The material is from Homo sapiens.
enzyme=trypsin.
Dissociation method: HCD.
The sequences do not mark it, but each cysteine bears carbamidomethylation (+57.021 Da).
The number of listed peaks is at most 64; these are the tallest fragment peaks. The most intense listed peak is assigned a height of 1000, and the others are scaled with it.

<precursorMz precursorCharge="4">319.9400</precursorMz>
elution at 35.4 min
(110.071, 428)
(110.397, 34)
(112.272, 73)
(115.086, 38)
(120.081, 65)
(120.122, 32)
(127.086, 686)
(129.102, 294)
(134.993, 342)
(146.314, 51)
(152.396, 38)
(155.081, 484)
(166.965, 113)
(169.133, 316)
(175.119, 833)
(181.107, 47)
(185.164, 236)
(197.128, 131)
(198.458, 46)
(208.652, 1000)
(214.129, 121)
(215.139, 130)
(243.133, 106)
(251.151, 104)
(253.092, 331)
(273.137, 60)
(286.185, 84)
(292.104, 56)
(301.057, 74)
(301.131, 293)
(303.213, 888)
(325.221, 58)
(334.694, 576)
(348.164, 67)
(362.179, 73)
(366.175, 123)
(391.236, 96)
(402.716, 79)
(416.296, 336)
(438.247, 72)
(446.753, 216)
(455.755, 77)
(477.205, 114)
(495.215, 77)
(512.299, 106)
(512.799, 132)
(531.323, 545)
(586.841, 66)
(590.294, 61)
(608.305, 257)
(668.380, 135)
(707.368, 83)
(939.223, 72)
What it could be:
1) GPVLQ[Deamidated]LHDLKR	98%
Modified residues: deamidation on Q5
Molecular formula: C57H97N17O16
Monoisotopic mass: 1275.7299 Da
Precursor error: +0.8 ppm
Source protein: Cell surface glycoprotein MUC18 (MCAM, P43121)
Position in protein: 389-399
Organism: Homo sapiens
Measured neutral mass: 1275.731 Da
Order taken from the database: G1-P2
Annotated peaks:
ion	m/z
H immonium	110.071
a2	127.086
b2	155.081
int(PV-CO)	169.133
y1	175.119
int(PV)	197.128
y3^2	208.652
int(LQ[Deamidated]-CO)	215.139
int(LQ[Deamidated])	243.133
int(LH)	251.151
int(HD)	253.092
y2-NH3	286.185
y2	303.213
y5^2	334.694
int(LHD)	366.175
y6^2	391.236
y3	416.296
y7-H2O^2	446.753
y7^2	455.755
int(Q[Deamidated]LHD)	495.215
y8^2	512.299
y8^2 13C	512.799
y4	531.323
y5	668.380